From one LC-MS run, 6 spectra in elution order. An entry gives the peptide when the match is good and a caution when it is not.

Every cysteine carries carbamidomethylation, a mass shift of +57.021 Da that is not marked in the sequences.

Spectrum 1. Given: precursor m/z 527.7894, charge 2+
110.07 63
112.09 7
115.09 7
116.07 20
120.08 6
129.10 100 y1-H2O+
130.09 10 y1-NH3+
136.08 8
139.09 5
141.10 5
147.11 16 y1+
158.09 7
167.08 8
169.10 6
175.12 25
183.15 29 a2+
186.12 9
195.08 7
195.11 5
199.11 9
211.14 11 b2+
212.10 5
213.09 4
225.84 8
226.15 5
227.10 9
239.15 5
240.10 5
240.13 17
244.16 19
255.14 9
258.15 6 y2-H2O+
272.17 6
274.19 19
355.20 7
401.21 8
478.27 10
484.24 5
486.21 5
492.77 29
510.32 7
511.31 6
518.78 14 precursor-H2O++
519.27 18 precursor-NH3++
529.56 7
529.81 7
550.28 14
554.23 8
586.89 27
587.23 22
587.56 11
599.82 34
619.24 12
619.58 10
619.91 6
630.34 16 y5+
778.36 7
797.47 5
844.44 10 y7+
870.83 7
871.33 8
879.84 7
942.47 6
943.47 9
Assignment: PIVDPEKEK
Posterior probability: 0.50
Lower-ranked matches: -

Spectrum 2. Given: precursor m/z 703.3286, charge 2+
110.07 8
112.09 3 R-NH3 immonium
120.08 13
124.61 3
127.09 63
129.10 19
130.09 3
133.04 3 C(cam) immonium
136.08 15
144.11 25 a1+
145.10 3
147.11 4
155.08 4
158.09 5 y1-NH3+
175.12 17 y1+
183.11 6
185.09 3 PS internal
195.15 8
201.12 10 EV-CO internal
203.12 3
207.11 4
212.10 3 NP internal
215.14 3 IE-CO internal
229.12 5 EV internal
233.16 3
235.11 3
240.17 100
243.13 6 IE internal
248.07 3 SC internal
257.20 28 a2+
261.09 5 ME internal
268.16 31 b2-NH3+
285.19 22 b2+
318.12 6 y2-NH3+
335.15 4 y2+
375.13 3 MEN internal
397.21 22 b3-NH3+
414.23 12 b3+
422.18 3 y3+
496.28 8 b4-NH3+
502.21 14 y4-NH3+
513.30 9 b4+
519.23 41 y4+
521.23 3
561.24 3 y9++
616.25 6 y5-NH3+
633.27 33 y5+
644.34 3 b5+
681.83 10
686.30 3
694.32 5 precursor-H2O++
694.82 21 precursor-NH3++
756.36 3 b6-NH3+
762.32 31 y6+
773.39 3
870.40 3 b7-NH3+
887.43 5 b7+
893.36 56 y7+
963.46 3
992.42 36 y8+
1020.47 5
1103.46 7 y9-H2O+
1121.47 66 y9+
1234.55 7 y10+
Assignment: (+43.01)-KIEVMENPSCR
Posterior probability: 0.85
Lower-ranked matches: K(+43.01)IEVMENPSCR (0.05)
Positional isomers that this scan does not fully resolve.
Formula: C56H96N18O20S2 | Precursor mass error: -4.5 ppm | Share of listed intensity explained: 67% | Bonds covered: 10 of 10

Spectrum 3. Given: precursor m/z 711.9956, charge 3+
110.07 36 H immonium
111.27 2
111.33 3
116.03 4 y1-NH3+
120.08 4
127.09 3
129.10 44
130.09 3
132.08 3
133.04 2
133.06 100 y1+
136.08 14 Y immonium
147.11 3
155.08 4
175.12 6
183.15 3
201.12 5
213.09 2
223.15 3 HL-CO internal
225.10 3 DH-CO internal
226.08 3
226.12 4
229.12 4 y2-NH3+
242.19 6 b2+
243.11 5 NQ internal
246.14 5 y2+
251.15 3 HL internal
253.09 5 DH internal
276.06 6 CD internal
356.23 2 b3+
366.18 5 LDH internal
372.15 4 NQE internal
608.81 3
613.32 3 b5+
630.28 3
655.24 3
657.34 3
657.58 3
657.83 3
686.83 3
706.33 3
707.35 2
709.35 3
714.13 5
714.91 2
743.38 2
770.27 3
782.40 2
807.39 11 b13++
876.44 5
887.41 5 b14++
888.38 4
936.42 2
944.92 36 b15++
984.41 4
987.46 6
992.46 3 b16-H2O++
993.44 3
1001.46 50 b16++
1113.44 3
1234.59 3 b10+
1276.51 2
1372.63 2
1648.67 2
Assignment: LKNQEYETLDHLECDLN
Posterior probability: 0.99
Lower-ranked matches: -
Formula: C90H140N24O34S | Precursor mass error: -1.6 ppm | Share of listed intensity explained: 65% | Bonds covered: 8 of 16 | Specificity: one end was not made by the enzyme

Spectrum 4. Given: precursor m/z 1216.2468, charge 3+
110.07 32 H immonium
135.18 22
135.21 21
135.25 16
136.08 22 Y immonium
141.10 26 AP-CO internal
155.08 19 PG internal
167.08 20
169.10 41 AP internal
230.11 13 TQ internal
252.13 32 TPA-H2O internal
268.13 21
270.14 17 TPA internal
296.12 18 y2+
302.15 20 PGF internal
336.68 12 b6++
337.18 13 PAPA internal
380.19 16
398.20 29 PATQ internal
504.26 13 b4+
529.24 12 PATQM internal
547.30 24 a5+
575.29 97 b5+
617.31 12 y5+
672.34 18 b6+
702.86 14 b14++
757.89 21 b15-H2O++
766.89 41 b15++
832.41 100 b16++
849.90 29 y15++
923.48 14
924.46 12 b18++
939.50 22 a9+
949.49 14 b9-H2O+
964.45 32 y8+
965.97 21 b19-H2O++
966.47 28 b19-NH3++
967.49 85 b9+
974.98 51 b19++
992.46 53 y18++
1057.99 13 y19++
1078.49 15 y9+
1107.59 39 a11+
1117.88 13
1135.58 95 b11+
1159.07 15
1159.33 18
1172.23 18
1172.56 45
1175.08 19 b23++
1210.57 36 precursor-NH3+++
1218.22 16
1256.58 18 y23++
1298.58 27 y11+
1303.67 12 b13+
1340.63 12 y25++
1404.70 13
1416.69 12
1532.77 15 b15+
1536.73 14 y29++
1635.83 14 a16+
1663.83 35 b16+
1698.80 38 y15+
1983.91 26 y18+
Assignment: RPSYAPPPTPAPATQMPSTPGFVGYNPYSHLAYN
Posterior probability: 0.90
Lower-ranked matches: -
Formula: C168H240N42O48S | Precursor mass error: -4.5 ppm | Share of listed intensity explained: 84% | Bonds covered: 16 of 33 | Specificity: one end was not made by the enzyme

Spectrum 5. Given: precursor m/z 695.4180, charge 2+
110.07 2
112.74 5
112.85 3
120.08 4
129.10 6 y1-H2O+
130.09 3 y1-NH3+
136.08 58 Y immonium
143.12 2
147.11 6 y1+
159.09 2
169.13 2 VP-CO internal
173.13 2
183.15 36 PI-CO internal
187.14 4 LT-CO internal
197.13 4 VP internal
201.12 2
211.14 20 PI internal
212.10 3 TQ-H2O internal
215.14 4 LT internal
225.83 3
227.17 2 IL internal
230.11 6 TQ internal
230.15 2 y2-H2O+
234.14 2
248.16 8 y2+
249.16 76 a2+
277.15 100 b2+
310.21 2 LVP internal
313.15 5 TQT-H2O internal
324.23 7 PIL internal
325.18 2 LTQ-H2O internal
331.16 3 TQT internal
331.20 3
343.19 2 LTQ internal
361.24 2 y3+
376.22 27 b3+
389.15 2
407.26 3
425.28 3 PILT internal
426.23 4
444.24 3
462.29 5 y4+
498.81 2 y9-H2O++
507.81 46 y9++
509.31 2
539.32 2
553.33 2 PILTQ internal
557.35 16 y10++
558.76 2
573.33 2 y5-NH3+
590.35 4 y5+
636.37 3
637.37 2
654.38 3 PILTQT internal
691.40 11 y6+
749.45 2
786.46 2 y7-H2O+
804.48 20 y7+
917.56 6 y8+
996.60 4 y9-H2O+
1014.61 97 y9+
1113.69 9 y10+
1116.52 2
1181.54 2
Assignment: YLVPILTQTLTK
Posterior probability: 0.99
Lower-ranked matches: -
Formula: C66H112N14O18 | Precursor mass error: -4.6 ppm | Share of listed intensity explained: 92% | Bonds covered: 10 of 11 | Specificity: one end was not made by the enzyme

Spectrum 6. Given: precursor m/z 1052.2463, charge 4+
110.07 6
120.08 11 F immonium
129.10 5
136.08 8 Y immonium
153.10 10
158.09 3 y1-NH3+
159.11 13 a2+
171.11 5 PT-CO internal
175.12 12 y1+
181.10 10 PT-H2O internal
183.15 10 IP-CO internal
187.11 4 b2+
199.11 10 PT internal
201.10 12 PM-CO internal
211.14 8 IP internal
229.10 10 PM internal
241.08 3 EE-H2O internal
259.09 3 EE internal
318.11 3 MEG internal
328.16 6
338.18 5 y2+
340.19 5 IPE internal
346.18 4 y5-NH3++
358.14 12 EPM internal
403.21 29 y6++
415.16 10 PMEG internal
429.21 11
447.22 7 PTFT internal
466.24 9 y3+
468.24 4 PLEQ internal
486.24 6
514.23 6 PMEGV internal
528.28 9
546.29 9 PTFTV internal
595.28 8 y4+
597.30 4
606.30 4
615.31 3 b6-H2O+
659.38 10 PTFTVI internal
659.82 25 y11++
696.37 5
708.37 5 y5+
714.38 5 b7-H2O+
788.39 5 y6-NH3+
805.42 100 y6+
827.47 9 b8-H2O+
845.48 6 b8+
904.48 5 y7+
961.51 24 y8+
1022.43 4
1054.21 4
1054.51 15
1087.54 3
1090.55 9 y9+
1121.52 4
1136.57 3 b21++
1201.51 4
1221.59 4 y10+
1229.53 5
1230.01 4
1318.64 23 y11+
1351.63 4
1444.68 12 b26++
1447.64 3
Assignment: SVPTFTVIPEGPRSPS(+79.97)PLMVVDNEEEPMEGVPLEQYR
Posterior probability: 0.40
Lower-ranked matches: SVPTFTVIPEGPRS(+79.97)PSPLMVVDNEEEPMEGVPLEQYR (0.35)
Positional isomers that this scan does not fully resolve.

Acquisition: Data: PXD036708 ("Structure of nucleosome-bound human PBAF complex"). Sample: Homo sapiens. Experimental condition: strain: Expi293F; material: purified recombinant PBAF complex bound to acetylated nucleosome; treatment: DSS cross-linking with ADP-BeF3. Enzymatic digestion was performed using trypsin. Tandem mass spectra were obtained on Q Exactive by means of HCD fragmentation.